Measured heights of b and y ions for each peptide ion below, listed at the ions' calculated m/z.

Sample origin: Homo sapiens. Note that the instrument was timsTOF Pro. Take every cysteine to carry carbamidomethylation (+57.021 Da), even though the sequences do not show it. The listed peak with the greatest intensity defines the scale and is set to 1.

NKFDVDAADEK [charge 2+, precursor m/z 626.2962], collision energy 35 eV
276.155 0.91 (y2+)
391.182 0.90 (y3+)
462.219 0.71 (y4+)
533.257 1.00 (y5+)
648.284 0.60 (y6+)
747.352 0.26 (y7+)
861.410 0.41 (b8+)
862.379 0.90 (y8+)
976.437 0.76 (b9+)
1009.447 0.55 (y9+)

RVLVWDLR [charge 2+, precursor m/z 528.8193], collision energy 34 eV
288.203 0.60 (y2+)
369.261 0.51 (b3+)
468.329 0.39 (b4+)
589.309 0.31 (y4+)
654.409 0.35 (b5+)
688.378 0.29 (y5+)
769.436 1.00 (b6+)
801.462 0.40 (y6+)
882.520 0.24 (b7+)
900.530 0.30 (y7+)

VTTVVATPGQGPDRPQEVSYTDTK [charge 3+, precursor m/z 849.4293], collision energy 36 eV
401.239 0.71 (b4+)
500.308 0.90 (b5+)
571.345 0.14 (b6+)
672.393 0.67 (b7+)
796.881 0.71 (y14++)
937.948 0.20 (y17++)
988.471 0.72 (y18++)
1023.990 1.00 (y19++)
1073.524 0.47 (y20++)
1173.582 0.08 (y22++)

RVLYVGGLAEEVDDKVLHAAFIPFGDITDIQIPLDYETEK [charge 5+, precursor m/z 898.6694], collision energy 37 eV
373.221 1.00 (b7++)
377.203 0.90 (y3+)
497.740 0.57 (y8++)
506.246 0.93 (y4+)
745.436 0.35 (b7+)
784.336 0.36 (y6+)
929.557 0.56 (b9+)
994.473 0.99 (y8+)
1107.557 0.17 (y9+)
1187.642 0.96 (b11+)
1198.652 0.43 (b22++)

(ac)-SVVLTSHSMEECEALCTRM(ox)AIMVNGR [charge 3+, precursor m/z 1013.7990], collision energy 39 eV
328.187 0.54 (b3+)
441.271 0.49 (b4+)
858.384 0.63 (b15++)
899.415 1.00 (y15++)
938.400 0.30 (b16++)
1300.063 0.41 (y22++)
1324.628 0.26 (y11+)
1356.605 0.81 (y23++)

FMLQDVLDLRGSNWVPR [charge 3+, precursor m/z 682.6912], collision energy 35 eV
279.116 0.44 (b2+)
371.240 0.45 (y3+)
392.200 0.35 (b3+)
542.804 0.82 (y9++)
557.319 0.35 (y4+)
600.318 0.60 (y10++)
635.286 0.35 (b5+)
656.860 0.52 (y11++)
671.362 0.43 (y5+)
706.394 0.83 (y12++)
734.354 0.26 (b6+)
758.394 0.34 (y6+)
763.907 0.50 (y13++)
815.416 0.41 (y7+)
827.937 0.96 (y14++)
847.438 0.14 (b7+)
884.479 1.00 (y15++)
949.999 0.29 (y16++)

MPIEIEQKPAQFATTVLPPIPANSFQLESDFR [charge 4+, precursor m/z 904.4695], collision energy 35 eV
322.187 0.53 (y2+)
524.246 0.42 (y4+)
653.289 0.47 (y5+)
705.836 1.00 (y12++)
713.354 0.26 (b6+)
766.373 0.33 (y6+)
843.432 1.00 (b15++)
859.431 0.49 (y15++)
892.966 0.44 (b16++)
894.432 0.33 (y7+)
915.973 0.46 (y16++)
949.508 0.50 (b17++)
998.035 0.57 (b18++)
1041.500 0.25 (y8+)
1103.103 0.22 (b20++)
1128.532 0.36 (y9+)
1242.575 0.26 (y10+)
1410.665 0.36 (y12+)

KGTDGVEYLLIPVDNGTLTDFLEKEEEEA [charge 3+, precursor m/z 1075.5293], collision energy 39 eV
538.785 1.00 (b10++)
558.288 0.54 (b6+)
595.327 0.79 (b11++)
734.320 0.54 (y6+)
777.365 0.90 (y13++)
850.394 0.25 (b8+)
886.957 0.64 (b17++)
1018.471 0.88 (y18++)
1075.013 0.85 (y19++)
1076.562 0.66 (b10+)
1123.515 0.59 (y9+)
1189.646 0.21 (b11+)
1310.181 0.92 (b24++)
1339.590 0.25 (y11+)
1503.745 0.30 (b27++)

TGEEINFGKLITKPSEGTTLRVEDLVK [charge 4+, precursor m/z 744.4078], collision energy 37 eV
288.119 0.67 (b3+)
417.162 0.68 (b4+)
474.292 0.35 (y4+)
530.246 0.51 (b5+)
615.856 0.86 (y11++)
644.289 0.56 (b6+)
772.420 0.77 (y14++)
836.467 0.51 (y15++)
886.991 0.42 (y16++)
943.533 0.74 (y17++)
1000.075 0.10 (y18++)
1092.634 1.00 (y20++)
1408.774 0.08 (y25++)

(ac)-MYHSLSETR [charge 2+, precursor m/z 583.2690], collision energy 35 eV
276.167 0.35 (y2+)
474.181 0.57 (b3+)
492.241 0.25 (y4+)
561.213 0.14 (b4+)
605.325 0.53 (y5+)
674.297 0.24 (b5+)
692.357 1.00 (y6+)
761.329 0.18 (b6+)
829.416 0.19 (y7+)
992.480 0.19 (y8+)